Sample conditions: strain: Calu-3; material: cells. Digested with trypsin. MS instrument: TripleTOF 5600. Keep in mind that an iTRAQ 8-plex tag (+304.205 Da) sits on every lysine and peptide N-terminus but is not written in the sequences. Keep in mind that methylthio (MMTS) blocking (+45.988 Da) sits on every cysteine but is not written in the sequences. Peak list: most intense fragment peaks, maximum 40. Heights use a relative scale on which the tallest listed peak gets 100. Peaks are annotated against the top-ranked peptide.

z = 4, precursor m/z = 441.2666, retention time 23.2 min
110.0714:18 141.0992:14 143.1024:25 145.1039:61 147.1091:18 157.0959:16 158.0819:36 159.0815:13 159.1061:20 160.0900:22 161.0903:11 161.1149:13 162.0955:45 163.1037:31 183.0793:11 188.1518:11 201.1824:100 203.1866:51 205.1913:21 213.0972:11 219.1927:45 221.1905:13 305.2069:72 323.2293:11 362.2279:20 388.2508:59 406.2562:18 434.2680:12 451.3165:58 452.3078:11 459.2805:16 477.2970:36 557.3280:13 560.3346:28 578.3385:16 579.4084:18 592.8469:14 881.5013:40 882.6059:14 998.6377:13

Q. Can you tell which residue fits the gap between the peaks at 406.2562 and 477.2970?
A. The match is alanine (A): gap 71.0408, residue mass 71.0371.

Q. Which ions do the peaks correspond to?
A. b1 (406.2562), y1 (451.3165), b2-H2O (459.2805), b2 (477.2970), y4++ (557.3280), b3-H2O (560.3346), b3 (578.3385), y5++ (592.8469), y3 (998.6377)

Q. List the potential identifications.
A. TATADDKK
Confidence: 99%